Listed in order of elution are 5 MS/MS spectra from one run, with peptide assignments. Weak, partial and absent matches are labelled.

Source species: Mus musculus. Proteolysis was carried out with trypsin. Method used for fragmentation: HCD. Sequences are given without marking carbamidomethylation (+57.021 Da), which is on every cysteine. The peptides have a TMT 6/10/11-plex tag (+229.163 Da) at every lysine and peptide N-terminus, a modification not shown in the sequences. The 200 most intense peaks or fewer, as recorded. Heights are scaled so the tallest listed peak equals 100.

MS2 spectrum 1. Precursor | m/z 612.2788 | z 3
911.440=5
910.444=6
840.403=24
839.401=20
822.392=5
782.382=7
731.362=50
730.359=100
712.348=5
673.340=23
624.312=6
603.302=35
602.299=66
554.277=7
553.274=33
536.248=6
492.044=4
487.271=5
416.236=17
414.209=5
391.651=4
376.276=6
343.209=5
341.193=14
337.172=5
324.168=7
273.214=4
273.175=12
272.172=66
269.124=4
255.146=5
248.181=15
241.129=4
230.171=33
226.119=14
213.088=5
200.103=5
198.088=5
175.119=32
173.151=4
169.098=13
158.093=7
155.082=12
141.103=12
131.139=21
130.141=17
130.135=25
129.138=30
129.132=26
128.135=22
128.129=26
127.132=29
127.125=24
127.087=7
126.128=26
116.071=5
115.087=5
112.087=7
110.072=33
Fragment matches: 175.119: y1, 272.172: y2, 416.236: b2, 487.271: b3, 602.299: b4, 673.340: b5, 730.359: b6, 158.093: y1-NH3, 255.146: y2-NH3, 341.193: y3-H3PO4, 553.274: y5-H3PO4, 624.312: y6-H3PO4, 782.382: y8-H3PO4, 839.401: y9-H3PO4, 910.444: y10-H3PO4, 712.348: b6-H2O, 273.214: a1, 127.087: GP-CO internal, 141.103: PA-CO internal, 155.082: GP internal, 169.098: PA internal, 213.088: PD internal, 226.119: AGP internal, 112.087: R-NH3 immonium, 230.171: tag ion, 126.128: tag reporter, 127.125: tag reporter, 127.132: tag reporter, 128.129: tag reporter, 128.135: tag reporter, 129.132: tag reporter, 129.138: tag reporter, 130.135: tag reporter, 130.141: tag reporter, 131.139: tag reporter, 273.175: y2 iso1, 554.277: y5-H3PO4 iso1, 603.302: b4 iso1, 731.362: b6 iso1, 911.440: y10-H3PO4 iso1
Peptide: ADADAGPAGGTAPDS(ph)PR - 99%

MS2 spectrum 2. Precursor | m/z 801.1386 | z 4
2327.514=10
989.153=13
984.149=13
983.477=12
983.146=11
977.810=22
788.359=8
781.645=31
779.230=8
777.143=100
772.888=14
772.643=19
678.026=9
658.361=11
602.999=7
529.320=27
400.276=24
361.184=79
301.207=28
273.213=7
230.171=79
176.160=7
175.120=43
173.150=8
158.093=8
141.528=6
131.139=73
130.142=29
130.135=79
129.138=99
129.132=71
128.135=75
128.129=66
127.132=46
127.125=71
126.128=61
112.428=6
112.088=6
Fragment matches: 175.120: y1, 361.184: y3, 788.359: y8, 301.207: b1, 400.276: b2, 529.320: b3, 658.361: b4, 158.093: y1-NH3, 273.213: a1, 112.088: R-NH3 immonium, 230.171: tag ion, 126.128: tag reporter, 127.125: tag reporter, 127.132: tag reporter, 128.129: tag reporter, 128.135: tag reporter, 129.132: tag reporter, 129.138: tag reporter, 130.135: tag reporter, 130.142: tag reporter, 131.139: tag reporter
Peptide: AVEEQGDDQDS(ph)EKSKPAGSDGER - 45%; else AVEEQGDDQDSEKS(ph)KPAGSDGER - 40%; else something else - 15%
The peaks do not settle the modification site.

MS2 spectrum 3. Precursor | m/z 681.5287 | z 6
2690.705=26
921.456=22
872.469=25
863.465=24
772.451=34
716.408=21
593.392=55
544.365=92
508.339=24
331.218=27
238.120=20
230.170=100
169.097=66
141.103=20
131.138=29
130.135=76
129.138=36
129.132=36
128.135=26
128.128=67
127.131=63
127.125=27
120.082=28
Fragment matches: 544.365: y3, 508.339: y5^2, 593.392: y7^2, 772.451: y11^2, 331.218: b1, 921.456: b13^2, 872.469: b13-H3PO4^2, 141.103: PA-CO internal, 169.097: PA internal, 120.082: F immonium, 230.170: tag ion, 127.125: tag reporter, 127.131: tag reporter, 128.128: tag reporter, 128.135: tag reporter, 129.132: tag reporter, 129.138: tag reporter, 130.135: tag reporter, 131.138: tag reporter
Peptide: TPSS(ph)PSKSPASFEIPASTTEADGDGLNKPAK - 35%; else TPSSPSKS(ph)PASFEIPASTTEADGDGLNKPAK - 10%; else TPS(ph)SPSKSPASFEIPASTTEADGDGLNKPAK - 5%; else something else - 50%
The peaks do not settle the modification site.

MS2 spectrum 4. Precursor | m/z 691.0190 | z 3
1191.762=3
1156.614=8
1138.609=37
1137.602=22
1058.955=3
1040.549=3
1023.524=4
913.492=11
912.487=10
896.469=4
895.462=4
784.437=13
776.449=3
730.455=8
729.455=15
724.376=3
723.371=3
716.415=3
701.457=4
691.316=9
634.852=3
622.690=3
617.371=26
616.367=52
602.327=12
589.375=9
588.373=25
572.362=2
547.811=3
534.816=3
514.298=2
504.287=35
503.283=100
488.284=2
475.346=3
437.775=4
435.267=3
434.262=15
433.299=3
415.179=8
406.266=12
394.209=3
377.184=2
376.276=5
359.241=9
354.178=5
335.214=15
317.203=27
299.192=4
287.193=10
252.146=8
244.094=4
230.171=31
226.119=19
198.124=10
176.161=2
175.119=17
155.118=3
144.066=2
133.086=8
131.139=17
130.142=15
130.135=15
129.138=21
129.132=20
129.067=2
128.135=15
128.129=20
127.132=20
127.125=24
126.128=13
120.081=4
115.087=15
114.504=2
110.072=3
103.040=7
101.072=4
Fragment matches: 175.119: y1, 503.283: b2, 616.367: b3, 729.455: b4, 896.469: b5, 354.178: y5-H2O^2, 588.373: a3, 701.457: a4, 120.081: F immonium, 230.171: tag ion, 126.128: tag reporter, 127.125: tag reporter, 127.132: tag reporter, 128.129: tag reporter, 128.135: tag reporter, 129.132: tag reporter, 129.138: tag reporter, 130.135: tag reporter, 130.142: tag reporter, 131.139: tag reporter, 504.287: b2 iso1, 589.375: a3 iso1, 617.371: b3 iso1, 730.455: b4 iso1
Peptide: CLLIS(ph)FRFS(ph)NIRR - 90%

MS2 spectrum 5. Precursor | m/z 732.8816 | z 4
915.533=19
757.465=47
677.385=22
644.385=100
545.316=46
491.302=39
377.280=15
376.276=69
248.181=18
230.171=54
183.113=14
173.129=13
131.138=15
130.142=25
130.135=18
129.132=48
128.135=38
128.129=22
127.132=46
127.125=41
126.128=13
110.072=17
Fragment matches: 376.276: y1, 491.302: y2, 677.385: y3, 545.316: b3, 644.385: b4, 757.465: b5, 915.533: b7, 230.171: tag ion, 126.128: tag reporter, 127.125: tag reporter, 127.132: tag reporter, 128.129: tag reporter, 128.135: tag reporter, 129.132: tag reporter, 130.135: tag reporter, 130.142: tag reporter, 131.138: tag reporter, 377.280: y1 iso1
Peptide: VSEVIGTVSNTVAQNAS(ph)PTSWDK - 45%; else VSEVIGTVSNTVAQNASPTS(ph)WDK - 15%; else VSEVIGTVS(ph)NTVAQNASPTSWDK - 15%; else VSEVIGTVSNT(ph)VAQNASPTSWDK - 10%; else something else - 15%
The peaks do not settle the modification site.